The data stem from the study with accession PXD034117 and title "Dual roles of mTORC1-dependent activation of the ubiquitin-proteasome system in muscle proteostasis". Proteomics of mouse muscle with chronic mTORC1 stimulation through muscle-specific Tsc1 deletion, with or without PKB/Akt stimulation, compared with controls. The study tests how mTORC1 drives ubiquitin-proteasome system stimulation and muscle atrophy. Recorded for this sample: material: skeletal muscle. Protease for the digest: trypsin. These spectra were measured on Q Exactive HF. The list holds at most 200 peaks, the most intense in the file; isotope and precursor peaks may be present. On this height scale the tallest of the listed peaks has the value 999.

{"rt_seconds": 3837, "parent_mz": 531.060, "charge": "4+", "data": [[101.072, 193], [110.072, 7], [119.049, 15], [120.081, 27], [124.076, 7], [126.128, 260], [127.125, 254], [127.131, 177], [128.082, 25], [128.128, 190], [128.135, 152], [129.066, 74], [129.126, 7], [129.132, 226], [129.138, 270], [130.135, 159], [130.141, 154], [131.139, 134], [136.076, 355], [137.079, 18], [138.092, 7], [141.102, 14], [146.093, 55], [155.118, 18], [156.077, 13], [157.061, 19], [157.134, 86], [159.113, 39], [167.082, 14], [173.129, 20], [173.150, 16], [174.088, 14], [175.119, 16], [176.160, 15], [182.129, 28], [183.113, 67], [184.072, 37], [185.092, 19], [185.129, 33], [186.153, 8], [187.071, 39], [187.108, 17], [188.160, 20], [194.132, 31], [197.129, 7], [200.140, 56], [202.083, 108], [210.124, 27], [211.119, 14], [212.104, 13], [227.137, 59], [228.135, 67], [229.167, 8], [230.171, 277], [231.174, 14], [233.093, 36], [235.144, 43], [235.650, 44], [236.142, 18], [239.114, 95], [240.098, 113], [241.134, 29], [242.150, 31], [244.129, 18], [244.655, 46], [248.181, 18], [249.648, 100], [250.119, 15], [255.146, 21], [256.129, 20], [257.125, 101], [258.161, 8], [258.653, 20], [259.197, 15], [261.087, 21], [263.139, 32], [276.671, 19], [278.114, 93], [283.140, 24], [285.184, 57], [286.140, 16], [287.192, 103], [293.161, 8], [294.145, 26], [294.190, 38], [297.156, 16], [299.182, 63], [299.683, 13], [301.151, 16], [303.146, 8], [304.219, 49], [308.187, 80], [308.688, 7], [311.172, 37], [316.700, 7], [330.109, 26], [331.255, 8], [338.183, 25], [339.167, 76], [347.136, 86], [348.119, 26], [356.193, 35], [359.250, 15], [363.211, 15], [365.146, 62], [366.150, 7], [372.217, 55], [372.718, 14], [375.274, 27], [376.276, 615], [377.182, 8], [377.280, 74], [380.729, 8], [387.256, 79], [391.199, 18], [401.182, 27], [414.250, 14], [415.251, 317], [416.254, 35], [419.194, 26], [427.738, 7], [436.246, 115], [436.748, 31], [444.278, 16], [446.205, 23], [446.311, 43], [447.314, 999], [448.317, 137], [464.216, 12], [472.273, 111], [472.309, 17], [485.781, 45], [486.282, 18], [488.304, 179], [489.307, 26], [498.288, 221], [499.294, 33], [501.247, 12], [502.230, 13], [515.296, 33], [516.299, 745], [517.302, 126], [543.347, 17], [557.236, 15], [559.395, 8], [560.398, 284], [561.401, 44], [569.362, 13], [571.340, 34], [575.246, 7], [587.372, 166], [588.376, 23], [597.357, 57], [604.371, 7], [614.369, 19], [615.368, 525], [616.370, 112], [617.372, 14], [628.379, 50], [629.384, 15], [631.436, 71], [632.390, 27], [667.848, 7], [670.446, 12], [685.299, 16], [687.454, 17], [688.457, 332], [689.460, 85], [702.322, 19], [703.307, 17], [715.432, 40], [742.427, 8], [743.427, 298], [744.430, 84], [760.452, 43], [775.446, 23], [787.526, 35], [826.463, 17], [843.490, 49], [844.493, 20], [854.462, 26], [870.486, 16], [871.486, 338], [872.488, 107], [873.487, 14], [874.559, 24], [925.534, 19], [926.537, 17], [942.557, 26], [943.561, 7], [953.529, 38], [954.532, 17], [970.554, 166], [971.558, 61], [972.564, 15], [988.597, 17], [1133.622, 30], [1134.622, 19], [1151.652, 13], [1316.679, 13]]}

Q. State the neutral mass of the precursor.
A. 2120.211 Da, the result of (m/z minus 1.00728) times 4.

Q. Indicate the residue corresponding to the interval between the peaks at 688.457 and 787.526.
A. The peaks are 99.069 apart, matching valine (V) with residue mass 99.068.

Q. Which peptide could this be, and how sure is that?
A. (tmt)-GQTVQQVYNSVGALAK(tmt), probability 99%

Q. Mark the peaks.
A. 101.072 -> imm(Q) | 126.128 -> reporter | 127.125 -> reporter | 127.131 -> reporter | 128.128 -> reporter | 128.135 -> reporter | 129.066 -> GA internal | 129.126 -> reporter | 129.132 -> reporter | 129.138 -> reporter | 130.135 -> reporter | 130.141 -> reporter | 131.139 -> reporter | 136.076 -> imm(Y) | 137.079 -> imm(Y) 13C | 157.134 -> AL-CO internal | 159.113 -> SV-CO internal | 174.088 -> NS-CO internal | 184.072 -> NS-H2O internal | 185.129 -> AL internal | 187.108 -> SV internal | 200.140 -> VQ-CO internal | 202.083 -> NS internal | 228.135 -> VQ internal | 230.171 -> tag ion | 231.174 -> tag ion 13C | 235.144 -> VY-CO internal | 242.150 -> GAL internal | 244.129 -> SVG internal | 250.119 -> YN-CO internal | 257.125 -> QQ internal | 259.197 -> a1 | 263.139 -> VY internal | 278.114 -> YN internal | 283.140 -> NSV-H2O internal | 287.192 -> b1 | 301.151 -> NSV internal | 347.136 -> YNS-H2O internal | 356.193 -> VQQ internal | 359.250 -> y1-NH3 | 365.146 -> YNS internal | 366.150 -> YNS internal 13C | 376.276 -> y1 | 377.182 -> VYN internal | 377.280 -> y1 13C | 387.256 -> a2 | 391.199 -> QVY internal | 415.251 -> b2 | 416.254 -> b2 13C | 447.314 -> y2 | 448.317 -> y2 13C | 464.216 -> VYNS internal | 488.304 -> a3 | 489.307 -> a3 13C | 498.288 -> b3-H2O | 499.294 -> b3-H2O 13C | 516.299 -> b3 | 517.302 -> b3 13C | 560.398 -> y3 | 561.401 -> y3 13C | 587.372 -> a4 | 588.376 -> a4 13C | 597.357 -> b4-H2O | 615.368 -> b4 | 616.370 -> b4 13C | 617.372 -> b4 13C2 | 631.436 -> y4 | 688.457 -> y5 | 689.460 -> y5 13C | 715.432 -> a5 | 743.427 -> b5 | 744.430 -> b5 13C | 787.526 -> y6 | 843.490 -> a6 | 844.493 -> a6 13C | 854.462 -> b6-NH3 | 871.486 -> b6 | 872.488 -> b6 13C | 873.487 -> b6 13C2 | 874.559 -> y7 | 942.557 -> a7 | 943.561 -> a7 13C | 953.529 -> b7-NH3 | 954.532 -> b7-NH3 13C | 970.554 -> b7 | 971.558 -> b7 13C | 972.564 -> b7 13C2 | 988.597 -> y8 | 1133.622 -> b8 | 1134.622 -> b8 13C | 1316.679 -> b10-H2O

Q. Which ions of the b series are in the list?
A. b1, b2, b3, b4, b5, b6, b7 and b8.